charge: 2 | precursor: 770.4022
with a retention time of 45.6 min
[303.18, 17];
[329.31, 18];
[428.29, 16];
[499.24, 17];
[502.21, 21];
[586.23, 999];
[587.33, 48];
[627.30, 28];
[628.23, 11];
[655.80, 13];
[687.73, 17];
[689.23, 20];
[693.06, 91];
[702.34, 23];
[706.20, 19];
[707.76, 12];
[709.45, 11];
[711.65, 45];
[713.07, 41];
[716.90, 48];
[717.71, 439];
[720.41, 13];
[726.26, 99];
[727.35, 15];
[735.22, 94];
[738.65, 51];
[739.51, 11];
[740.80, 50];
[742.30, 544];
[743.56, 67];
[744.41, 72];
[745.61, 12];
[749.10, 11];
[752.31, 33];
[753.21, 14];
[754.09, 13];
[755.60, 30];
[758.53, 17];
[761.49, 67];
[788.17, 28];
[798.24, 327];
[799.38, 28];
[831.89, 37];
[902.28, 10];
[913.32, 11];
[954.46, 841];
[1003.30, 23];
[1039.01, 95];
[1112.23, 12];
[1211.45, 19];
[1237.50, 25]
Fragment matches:
* 586.23 = y6+
* 798.24 = y8+ +PD
* 627.30 = b4+
* 742.30 = b5+ +D
* 954.46 = b7+ +PD
* 1237.50 = b10+ +PGE
* 761.49 = precursor-H2O++
* 587.33 = y6+ isotope
* 628.23 = b4+ isotope
* 799.38 = y8+ isotope
Call: (tmt)-VVAQDPDPGEAGR
Match probability: 99%
Mods: a TMT 6/10/11-plex tag on the N-terminus; Molecular formula: C62[13C]4H107N18[15N]O23; Calculated monoisotopic mass: 1538.7892 Da; Mass error: +0.4 ppm; Share of listed intensity explained: 63%; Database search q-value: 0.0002; From protein: Cadherin EGF LAG seven-pass G-type receptor 3 (Celsr3, Q91ZI0); Precursor neutral mass: 1538.790 Da; Order not shown by the fragments: V1-Q4, P6-D7, P8-E10, A11-R13

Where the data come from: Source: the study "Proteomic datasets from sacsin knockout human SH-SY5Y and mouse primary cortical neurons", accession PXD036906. Derived from Mus musculus. Protease: trypsin. Fragmented by CID. Low-resolution MS/MS; allow 0.5 m/z on fragment masses.